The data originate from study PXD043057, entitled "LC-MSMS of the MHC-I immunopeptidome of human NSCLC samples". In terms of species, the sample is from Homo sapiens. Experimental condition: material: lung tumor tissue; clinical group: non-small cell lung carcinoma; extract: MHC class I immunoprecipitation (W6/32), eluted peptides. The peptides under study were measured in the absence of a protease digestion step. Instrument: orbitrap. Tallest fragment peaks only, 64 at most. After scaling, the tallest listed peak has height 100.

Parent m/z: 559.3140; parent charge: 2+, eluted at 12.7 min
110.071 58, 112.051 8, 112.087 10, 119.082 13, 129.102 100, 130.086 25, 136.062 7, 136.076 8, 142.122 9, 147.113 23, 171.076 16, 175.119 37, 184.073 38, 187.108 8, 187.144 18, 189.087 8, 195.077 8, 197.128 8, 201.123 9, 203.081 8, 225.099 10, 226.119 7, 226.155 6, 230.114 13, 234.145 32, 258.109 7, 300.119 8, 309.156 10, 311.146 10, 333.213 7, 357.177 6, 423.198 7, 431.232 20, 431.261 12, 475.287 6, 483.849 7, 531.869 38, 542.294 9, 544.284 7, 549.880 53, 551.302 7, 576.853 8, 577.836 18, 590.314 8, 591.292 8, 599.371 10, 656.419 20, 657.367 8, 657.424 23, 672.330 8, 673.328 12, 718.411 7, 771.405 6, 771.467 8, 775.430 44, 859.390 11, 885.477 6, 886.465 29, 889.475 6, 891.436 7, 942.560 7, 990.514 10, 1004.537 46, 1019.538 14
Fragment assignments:
147.113 y1
234.145 y2
333.213 y3
475.287 y5
590.314 y6
718.411 y7
775.430 y8
1004.537 y10
129.102 y1-H2O
130.086 y1-NH3
885.477 y9-H2O
886.465 y9-NH3
197.128 b2-H2O
187.144 a2
258.109 int DAA
357.177 int DAAV
Best candidate: ITQGKDAAVSK
Estimated probability: 99%
Modified residues: none | Theoretical neutral mass: 1116.6139 Da | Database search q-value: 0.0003 | Protein's organism: Homo sapiens | Neutral mass: 1116.613 Da | Residues whose order the peaks leave open: T2-Q3